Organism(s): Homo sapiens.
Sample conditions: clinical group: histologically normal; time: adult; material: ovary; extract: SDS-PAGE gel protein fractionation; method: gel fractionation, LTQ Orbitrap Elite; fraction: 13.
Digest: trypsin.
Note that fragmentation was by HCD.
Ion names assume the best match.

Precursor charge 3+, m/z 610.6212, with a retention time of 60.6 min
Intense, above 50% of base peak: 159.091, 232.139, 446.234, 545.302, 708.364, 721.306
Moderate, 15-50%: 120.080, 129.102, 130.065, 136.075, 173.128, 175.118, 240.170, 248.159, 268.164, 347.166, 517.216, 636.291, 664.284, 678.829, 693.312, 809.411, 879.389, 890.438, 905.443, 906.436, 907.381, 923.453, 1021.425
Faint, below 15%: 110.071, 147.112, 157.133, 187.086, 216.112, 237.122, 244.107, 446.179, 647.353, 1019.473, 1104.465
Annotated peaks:
ion	m/z
y1 +R	175.118
y2 +G	232.139
y3 +D	347.166
y4 +V	446.234
y5 +V	545.302
y6 +Y	708.364
y7 +T	809.411
y8 +N	923.453
b3 +RC[Carbamidomethyl]E	446.179
b4 +A	517.216
b5 +F	664.284
b6 +G	721.306
b7 +W	907.381
b8 +N	1021.425
y8-H2O	905.443
y8-NH3	906.436
b9-H2O	1104.465
a5	636.291
a6	693.312
a7	879.389
int(GW-CO)	216.112
int(GW)	244.107
imm F	120.080
imm Y	136.075
imm W	159.091
Possible peptides:
1) RC[Carbamidomethyl]EAFGWNTYVVDGR, 99%
Modifications: carbamidomethylation on C2
Theoretical neutral mass: 1828.8315 Da
Cleavages seen: 12 of 14
From protein: Transketolase-like protein 1 (TKTL1, P51854)
Position in protein: 176-190
Taxon: Homo sapiens
Observed mass: 1828.842 Da